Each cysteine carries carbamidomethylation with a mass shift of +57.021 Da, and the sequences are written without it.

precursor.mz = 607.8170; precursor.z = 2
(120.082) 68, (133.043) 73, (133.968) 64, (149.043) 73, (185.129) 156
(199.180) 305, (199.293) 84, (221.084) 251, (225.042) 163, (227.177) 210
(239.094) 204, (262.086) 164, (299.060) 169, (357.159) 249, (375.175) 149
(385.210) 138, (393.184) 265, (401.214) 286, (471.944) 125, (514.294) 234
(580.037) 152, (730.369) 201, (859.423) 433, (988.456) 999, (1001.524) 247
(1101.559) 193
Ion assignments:
| m/z | ion |
|---|---|
| 199.180 | a2 |
| 227.177 | b2 |
| 401.214 | y3 |
| 514.294 | y4 |
| 730.369 | y6 |
| 859.423 | y7 |
| 988.456 | y8 |
| 1101.559 | y9 |
Call: ILEETDIPER
Probability: 0.99
Calculated mass: 1213.6190 Da | Precursor error: +0.3 ppm | Protein's organism: Drosophila melanogaster | Order not fixed by the main ion series: T5-D6, P8-R10

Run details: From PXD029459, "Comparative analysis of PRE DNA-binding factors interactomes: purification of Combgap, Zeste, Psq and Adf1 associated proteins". Sample origin: Drosophila melanogaster. Sample conditions: strain: S2 cells; material: nuclear extract; extract: immunoprecipitation eluate. Digestion of the proteins employed trypsin. The instrument used was Orbitrap Fusion Lumos.